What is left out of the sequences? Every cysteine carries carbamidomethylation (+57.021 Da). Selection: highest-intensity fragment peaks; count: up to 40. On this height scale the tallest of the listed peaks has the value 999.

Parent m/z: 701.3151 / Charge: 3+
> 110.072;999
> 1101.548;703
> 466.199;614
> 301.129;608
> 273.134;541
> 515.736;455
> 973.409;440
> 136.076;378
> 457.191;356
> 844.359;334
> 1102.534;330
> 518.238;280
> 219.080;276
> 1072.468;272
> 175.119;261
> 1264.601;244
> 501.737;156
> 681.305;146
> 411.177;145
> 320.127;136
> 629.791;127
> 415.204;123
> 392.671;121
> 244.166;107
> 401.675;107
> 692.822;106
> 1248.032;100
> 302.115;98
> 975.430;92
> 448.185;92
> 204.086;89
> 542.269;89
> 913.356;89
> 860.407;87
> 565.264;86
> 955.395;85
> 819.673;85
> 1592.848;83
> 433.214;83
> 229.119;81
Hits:
1. EEYRHSEVVEYYCNPK: secure
PTMs: only the fixed ones; Chemical formula: C92H132N24O31S; Calculated mass: 2100.9211 Da; Error: +1.1 ppm; Taxon: Macaca mulatta; Observed mass: 2100.923 Da
Marked peaks:
110.072	immonium H
466.199	b7^2+
515.736	b8^2+
973.409	y7
136.076	immonium Y
457.191	b7-18^2+
844.359	y6
518.238	y4
1072.468	y8
681.305	y5
629.791	b10^2+
392.671	b6-18^2+
244.166	y2
401.675	b6^2+
565.264	b9^2+
955.395	y7-18
229.119	internal EV

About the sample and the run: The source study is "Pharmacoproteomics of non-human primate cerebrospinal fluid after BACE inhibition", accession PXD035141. Sample: Macaca mulatta. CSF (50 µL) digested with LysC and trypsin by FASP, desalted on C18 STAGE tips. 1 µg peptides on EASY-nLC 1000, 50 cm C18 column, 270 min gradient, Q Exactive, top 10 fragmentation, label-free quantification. Recorded for this sample: material: cerebrospinal fluid. Proteins were cut into peptides with trypsin. Which instrument and fragmentation? Q Exactive and HCD.